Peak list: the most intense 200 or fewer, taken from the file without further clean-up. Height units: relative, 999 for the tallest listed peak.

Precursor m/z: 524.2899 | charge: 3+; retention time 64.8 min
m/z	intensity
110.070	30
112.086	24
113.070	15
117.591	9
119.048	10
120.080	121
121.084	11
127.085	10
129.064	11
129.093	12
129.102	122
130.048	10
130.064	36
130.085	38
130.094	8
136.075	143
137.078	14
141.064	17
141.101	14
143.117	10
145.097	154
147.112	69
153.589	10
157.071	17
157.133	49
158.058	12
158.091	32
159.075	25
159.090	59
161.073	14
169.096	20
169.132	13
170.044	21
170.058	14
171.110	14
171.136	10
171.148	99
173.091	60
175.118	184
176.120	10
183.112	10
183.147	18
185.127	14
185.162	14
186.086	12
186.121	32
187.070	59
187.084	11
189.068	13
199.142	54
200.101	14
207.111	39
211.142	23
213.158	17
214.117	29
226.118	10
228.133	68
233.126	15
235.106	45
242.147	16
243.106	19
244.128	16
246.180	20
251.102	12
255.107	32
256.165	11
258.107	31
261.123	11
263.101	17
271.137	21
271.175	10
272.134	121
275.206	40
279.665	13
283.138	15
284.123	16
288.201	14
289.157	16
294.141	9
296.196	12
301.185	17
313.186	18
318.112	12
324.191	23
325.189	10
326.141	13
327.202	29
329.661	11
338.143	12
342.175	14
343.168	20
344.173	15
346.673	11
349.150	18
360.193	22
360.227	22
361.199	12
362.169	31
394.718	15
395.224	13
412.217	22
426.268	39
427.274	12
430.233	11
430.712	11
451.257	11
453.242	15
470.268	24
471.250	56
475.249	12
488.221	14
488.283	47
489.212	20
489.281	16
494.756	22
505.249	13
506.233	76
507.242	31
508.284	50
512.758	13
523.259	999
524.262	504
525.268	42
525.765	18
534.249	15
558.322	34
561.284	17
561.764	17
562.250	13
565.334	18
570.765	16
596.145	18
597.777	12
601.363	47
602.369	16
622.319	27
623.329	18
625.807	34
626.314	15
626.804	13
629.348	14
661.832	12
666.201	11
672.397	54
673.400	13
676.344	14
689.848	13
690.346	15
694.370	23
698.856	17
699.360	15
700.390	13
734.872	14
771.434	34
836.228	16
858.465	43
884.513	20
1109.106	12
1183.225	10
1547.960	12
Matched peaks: y1 +K 147.112, y2 +V 246.180, y3 +N 360.227, y4 +Q 488.283, y5 +I 601.363, y5++ 301.185, y6 +A 672.397, y8 +GE 858.465, b2 +VV 199.142, b4 +LN 426.268, y1-H2O 129.102, y1-NH3 130.085, y4-H2O 470.268, y4-NH3 471.250, b6-NH3 565.334, a2 171.148, b4 iso1 427.274, y5 iso1 602.369, y6 iso1 673.400
Candidate sequences:
- VVLNVGMGEAIQNVK (very strong)
PTMs: none
Molecular formula: C68H119N19O21S
Precursor error: -4.4 ppm
Matched intensity: 14%
Bond coverage: 9 of 14
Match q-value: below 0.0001
From protein: Large ribosomal subunit protein uL5 (rplE, A0A0K2G9J7)
Protein positions: 70-84
Taxon: Nitrospira moscoviensis
Neutral mass: 1569.848 Da

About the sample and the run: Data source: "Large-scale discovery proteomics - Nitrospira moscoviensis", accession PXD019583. This one is from Nitrospira moscoviensis. Sample conditions: run type: fraction series; strain: M-1; genome: NZ_CP011801.1; material: cells; medium: NOB mineral salts medium with nitrite; setting: membrane bioreactor, steady state; extract: soluble protein fraction, high pH reversed-phase fractionated; fraction: high pH fraction 6. Cleaved with trypsin. Data acquired on Q Exactive.